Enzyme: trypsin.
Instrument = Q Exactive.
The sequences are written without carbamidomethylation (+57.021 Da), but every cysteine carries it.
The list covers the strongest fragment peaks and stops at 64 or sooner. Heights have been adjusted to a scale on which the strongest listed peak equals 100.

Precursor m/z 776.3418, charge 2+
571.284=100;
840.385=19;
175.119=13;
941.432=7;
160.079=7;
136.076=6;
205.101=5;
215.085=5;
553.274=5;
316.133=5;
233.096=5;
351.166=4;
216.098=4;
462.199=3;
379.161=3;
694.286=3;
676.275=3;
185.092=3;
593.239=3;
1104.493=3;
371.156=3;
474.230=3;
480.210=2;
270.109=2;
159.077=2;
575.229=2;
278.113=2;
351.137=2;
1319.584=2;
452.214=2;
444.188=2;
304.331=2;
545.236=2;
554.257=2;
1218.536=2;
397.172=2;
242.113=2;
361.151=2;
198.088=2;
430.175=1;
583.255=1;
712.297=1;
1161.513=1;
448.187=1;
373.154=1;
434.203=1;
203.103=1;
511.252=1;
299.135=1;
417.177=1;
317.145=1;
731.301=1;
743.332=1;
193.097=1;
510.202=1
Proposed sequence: MTTGGYTPGDPPSDR
Chance of being right: 99%
Mods: none | Precursor error: +1.2 ppm | Cleavages seen: 10 of 14 | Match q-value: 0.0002
Fragment annotation:
mz,ion
175.119,y1
474.230,y4
571.284,y5
743.332,y7
840.385,y8
941.432,y9
1104.493,y10
1161.513,y11
1218.536,y12
1319.584,y13
233.096,b2
448.187,b5
712.297,b7
553.274,y5-H2O
554.257,y5-NH3
215.085,b2-H2O
316.133,b3-H2O
373.154,b4-H2O
430.175,b5-H2O
593.239,b6-H2O
694.286,b7-H2O
205.101,a2
159.077,int TG
185.092,int PS
198.088,int TGG-H2O
203.103,int TT
216.098,int TGG
270.109,int PGD
278.113,int GGY
317.145,int TTGG
371.156,int TPGD
379.161,int TGGY
397.172,int DPPS
136.076,imm. Y